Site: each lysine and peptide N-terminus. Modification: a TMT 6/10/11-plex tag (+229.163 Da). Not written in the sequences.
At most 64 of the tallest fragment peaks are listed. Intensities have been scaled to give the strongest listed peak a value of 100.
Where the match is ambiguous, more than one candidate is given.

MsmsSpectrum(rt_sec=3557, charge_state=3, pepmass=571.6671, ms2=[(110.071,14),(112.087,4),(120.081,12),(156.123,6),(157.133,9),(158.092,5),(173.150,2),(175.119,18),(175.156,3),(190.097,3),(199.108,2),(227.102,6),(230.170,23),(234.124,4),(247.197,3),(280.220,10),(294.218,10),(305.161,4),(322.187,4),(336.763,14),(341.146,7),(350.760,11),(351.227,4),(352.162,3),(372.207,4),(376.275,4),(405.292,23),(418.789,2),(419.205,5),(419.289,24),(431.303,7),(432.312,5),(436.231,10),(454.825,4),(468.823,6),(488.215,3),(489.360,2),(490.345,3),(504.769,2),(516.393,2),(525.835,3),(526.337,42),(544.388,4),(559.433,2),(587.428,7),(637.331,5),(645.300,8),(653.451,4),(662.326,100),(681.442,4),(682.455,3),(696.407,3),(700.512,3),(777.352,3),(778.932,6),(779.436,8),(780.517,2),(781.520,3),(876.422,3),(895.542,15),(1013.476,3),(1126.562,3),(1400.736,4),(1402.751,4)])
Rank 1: KLHVDPENFR
Chance of being right: 99%
Other contenders: none in contention
Mods: only the fixed ones | Intensity explained: 66% | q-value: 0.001 | Neutral mass: 1711.979 Da | Termini: one end was not made by the enzyme
Identified fragments:
- y1 +R, 175.119
- y2 +F, 322.187
- y3 +N, 436.231
- y5 +PE, 662.326
- y6 +D, 777.352
- y7 +V, 876.422
- y8 +H, 1013.476
- y9 +L, 1126.562
- b1 +K, 587.428
- b1^2, 294.218
- b2 +L, 700.512
- b2^2, 350.760
- b3^2 +H, 419.289
- b4^2 +V, 468.823
- b5^2 +D, 526.337
- b8^2 +PEN, 696.407
- y1-17, 158.092
- y2-17, 305.161
- y3-17, 419.205
- y5-17, 645.300
- a1, 559.433
- PE-28 internal, 199.108
- PE internal, 227.102
- PEN internal, 341.146
- HVD internal, 352.162
- PENF internal, 488.215
- Imm-H, 110.071
- Imm-R-17, 112.087
- Imm-F, 120.081
- cleaved tag, 230.170

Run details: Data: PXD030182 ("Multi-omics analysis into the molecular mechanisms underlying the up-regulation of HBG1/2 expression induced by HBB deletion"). The sample is from Homo sapiens. Proteins were cut into peptides with trypsin. Fragment spectra were generated by HCD and measured on LTQ Orbitrap.